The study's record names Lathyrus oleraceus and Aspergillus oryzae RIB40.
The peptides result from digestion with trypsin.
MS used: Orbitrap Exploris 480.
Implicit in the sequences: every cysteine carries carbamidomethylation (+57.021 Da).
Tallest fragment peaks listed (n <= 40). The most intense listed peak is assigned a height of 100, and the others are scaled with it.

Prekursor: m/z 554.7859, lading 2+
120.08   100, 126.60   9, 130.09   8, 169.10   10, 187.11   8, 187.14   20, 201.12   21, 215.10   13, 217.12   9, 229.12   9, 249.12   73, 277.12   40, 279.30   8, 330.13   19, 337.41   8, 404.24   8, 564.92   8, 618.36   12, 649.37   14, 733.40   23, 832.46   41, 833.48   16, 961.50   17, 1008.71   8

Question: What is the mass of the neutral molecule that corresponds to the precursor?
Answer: It comes to 1107.557 Da, via (m/z − 1.00728) × 2.

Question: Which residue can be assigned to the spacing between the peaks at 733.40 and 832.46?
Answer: Gap: 99.06 | Match: valine (V) | Residue mass: 99.07

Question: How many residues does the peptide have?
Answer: It has 9 residues.

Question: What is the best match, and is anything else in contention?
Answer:
* FEVDLTWAK 99%

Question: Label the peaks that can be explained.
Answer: 120.08 [imm(F)], 130.09 [y1-NH3], 187.11 [internal VD-CO], 201.12 [y2-NH3], 215.10 [internal VD], 229.12 [internal EV], 249.12 [a2], 277.12 [b2], 404.24 [y3], 618.36 [y5], 733.40 [y6], 832.46 [y7], 961.50 [y8]